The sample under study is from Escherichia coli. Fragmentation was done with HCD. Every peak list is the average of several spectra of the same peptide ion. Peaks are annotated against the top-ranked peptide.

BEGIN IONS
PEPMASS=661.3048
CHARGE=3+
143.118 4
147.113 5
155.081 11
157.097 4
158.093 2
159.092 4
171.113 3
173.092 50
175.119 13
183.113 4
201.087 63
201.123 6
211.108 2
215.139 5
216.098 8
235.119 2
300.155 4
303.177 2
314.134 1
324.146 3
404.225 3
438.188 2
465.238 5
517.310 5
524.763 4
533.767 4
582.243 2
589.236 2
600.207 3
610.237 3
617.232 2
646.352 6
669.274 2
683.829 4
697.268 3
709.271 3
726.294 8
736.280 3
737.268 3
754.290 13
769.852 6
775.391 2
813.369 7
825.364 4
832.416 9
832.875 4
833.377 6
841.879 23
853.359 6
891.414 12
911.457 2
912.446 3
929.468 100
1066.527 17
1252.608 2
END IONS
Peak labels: {"y1 +R": 175.119, "y2 +Q": 303.177, "y3 +T": 404.225, "y4 +L": 517.310, "y5 +E": 646.352, "y6 +E": 775.391, "y7 +G": 832.416, "y8 +P": 929.468, "y8++": 465.238, "y9 +H": 1066.527, "y9++": 533.767, "y10 +W": 1252.608, "y11++ +N": 683.829, "y13++ +GD": 769.852, "y14++ +S": 813.369, "y15++ +G": 841.879, "y16++ +V": 891.414, "b2 +AE": 201.087, "b3 +V": 300.155, "y1-NH3": 158.093, "y8-H2O": 911.457, "y8-NH3": 912.446, "y9-H2O++": 524.763, "y15-H2O++": 832.875, "a2": 173.092, "PG internal": 155.081, "VG internal": 157.097, "LT internal": 215.139, "HP internal": 235.119, "WH internal": 324.146, "NWH internal": 438.188, "imm W": 159.092, "y15-H2O++ M+1": 833.377}
Putative peptide: AEVGSGDNWHPGEELTQR
Reliability: 99%
Close rivals: none close
Modified residues: none | Molecular formula: C83H124N26O31 | Theoretical neutral mass: 1980.8926 Da | Matched intensity: 81% | Backbone bonds with an ion: 15 of 17 | Order not shown by the fragments: A1-E2, G6-D7